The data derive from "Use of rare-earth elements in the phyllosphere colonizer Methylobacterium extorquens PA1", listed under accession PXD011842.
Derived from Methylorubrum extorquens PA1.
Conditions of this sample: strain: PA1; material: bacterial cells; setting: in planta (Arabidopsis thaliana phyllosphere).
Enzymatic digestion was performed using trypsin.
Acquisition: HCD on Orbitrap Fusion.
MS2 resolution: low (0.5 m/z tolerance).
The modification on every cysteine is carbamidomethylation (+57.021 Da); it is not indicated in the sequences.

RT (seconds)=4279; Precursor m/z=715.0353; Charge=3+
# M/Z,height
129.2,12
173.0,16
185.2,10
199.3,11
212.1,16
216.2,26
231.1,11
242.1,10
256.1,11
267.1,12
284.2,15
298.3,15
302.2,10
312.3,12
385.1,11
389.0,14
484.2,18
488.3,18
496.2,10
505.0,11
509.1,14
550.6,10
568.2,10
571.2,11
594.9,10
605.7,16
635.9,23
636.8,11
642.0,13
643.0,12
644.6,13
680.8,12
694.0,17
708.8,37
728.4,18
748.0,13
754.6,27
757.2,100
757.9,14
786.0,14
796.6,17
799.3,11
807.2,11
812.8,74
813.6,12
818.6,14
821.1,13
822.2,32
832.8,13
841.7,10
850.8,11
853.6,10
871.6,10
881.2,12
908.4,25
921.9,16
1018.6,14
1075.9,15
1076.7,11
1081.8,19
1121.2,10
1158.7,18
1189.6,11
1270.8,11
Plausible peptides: {"DGETVEPGAVLGSIVEGGKGSGK": 0.99}
Formula: C90H151N25O35 | Calculated monoisotopic mass: 2142.0804 Da | Order not fixed by the main ion series: D1-G2, T4-E6, G8-A9, S13-I14, V15-K23
Fragment assignments:
y17(2+)	757.2
y18-18(2+)	812.8
y16(2+)	708.8
b5-18	484.2
b7	728.4
b2	173.0
y20(2+)	921.9
y12	1075.9
b3-18	284.2
y9	818.6
y11	1018.6
y14(2+)	644.6
y1-18	129.2
y12 iso1	1076.7
y13(2+)	594.9
b3	302.2